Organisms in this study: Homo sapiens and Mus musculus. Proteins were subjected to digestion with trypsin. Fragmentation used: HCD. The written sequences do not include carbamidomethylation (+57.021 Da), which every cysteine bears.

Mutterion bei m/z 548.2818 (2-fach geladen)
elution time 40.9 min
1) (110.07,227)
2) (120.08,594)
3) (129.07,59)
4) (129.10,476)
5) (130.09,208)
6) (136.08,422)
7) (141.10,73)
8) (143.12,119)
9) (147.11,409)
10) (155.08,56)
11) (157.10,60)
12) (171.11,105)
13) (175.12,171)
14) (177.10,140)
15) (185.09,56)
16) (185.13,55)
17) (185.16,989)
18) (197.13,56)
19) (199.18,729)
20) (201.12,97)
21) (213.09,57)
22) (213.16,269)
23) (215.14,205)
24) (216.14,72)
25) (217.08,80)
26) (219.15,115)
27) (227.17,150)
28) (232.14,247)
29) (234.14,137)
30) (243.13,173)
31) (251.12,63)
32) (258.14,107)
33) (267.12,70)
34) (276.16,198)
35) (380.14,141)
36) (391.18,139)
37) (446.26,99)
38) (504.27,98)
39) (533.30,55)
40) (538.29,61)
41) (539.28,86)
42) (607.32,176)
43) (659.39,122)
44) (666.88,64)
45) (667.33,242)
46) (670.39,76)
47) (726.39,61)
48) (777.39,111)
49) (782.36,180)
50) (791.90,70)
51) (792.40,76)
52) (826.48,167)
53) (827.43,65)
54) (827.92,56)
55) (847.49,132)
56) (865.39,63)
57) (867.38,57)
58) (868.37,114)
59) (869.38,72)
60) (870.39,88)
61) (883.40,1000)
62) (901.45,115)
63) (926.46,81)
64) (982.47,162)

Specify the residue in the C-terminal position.
Lysine, K.

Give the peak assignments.
y(1)-H2O 129.10, y(1)-NH3 130.09, immonium Y 136.08, y(1) 147.11, a(2) 185.16, int VT 201.12, b(2) 213.16, int TD 217.08, y(2)-H2O 258.14, y(2) 276.16, int TDY 380.14, y(3) 391.18, y(4) 504.27, y(5) 667.33, y(6) 782.36, y(7)-H2O 865.39, y(7) 883.40, y(8) 982.47

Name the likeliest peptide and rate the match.
* LVTDYLDEK: 0.99

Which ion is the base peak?
What appears at m/z 883.40 is y(7), namely the last 7 residues (TDYLDEK), charge 1+.

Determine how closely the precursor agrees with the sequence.
Error in ppm: -0.5 (calculated m/z 548.2821).

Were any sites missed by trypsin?
None present.